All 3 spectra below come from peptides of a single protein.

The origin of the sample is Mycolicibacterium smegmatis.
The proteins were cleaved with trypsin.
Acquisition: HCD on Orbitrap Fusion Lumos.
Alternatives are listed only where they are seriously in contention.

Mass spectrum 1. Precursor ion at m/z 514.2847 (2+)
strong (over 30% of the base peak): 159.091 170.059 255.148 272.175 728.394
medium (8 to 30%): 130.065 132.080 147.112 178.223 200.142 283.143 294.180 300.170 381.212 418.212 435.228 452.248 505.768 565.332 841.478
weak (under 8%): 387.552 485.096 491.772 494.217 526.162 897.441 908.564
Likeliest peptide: WLYLASFK - 0.99
Identified fragments: 147.112: y1 | 159.091: W immonium | 272.175: a2 | 294.180: y2 | 300.170: b2 | 381.212: y3 | 452.248: y4 | 505.768: parent-NH3^2 | 565.332: y5 | 728.394: y6 | 841.478: y7

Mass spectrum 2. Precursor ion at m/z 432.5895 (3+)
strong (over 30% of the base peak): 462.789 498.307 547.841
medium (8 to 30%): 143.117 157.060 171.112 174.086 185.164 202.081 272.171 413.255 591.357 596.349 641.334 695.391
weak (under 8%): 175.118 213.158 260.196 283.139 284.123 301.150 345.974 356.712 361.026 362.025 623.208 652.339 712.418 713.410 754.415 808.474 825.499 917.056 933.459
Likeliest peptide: NSVAVLNAVRPR - 0.99
Identified fragments: 143.117: internal VA-CO | 171.112: internal VA | 174.086: a2 | 175.118: y1 | 185.164: internal VL-CO | 202.081: b2 | 213.158: internal VL | 272.171: y2 | 283.139: b3-H2O | 284.123: b3-NH3 | 301.150: b3 | 356.712: y6^2 | 413.255: y7^2 | 462.789: y8^2 | 498.307: y9^2 | 547.841: y10^2 | 591.357: y11^2 | 695.391: y6-NH3 | 712.418: y6 | 808.474: y7-NH3 | 825.499: y7

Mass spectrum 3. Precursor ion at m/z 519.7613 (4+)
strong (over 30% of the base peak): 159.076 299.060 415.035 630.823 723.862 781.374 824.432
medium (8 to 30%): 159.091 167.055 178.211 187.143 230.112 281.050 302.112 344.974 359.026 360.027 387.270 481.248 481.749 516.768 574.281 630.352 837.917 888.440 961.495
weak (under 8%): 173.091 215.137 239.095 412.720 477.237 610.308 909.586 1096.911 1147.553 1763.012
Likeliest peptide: SAAATLDWLDAHGHQDLVR - 0.99
Identified fragments: 159.076: b2 | 159.091: W immonium | 173.091: internal AT | 187.143: internal TL-CO | 215.137: internal TL | 230.112: b3 | 302.112: internal DW | 387.270: y3 | 412.720: y7^2 | 481.248: y8^2 | 481.749: y8^2 M+1 | 516.768: y9^2 | 574.281: y10^2 | 630.352: y5 | 630.823: y11^2 | 723.862: y12^2 | 781.374: y13^2 | 824.432: y7 | 837.917: y14^2 | 888.440: y15^2 | 961.495: y8 | 1147.553: y10

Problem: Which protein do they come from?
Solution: ATPases involved in chromosome partitioning (MSMEI_0949, I7G4I1).

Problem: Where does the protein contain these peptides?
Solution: WLYLASFK (141-148), SAAATLDWLDAHGHQDLVR (329-347), NSVAVLNAVRPR (348-359).

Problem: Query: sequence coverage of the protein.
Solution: The protein has 442 residues and they cover 39 of them (9%).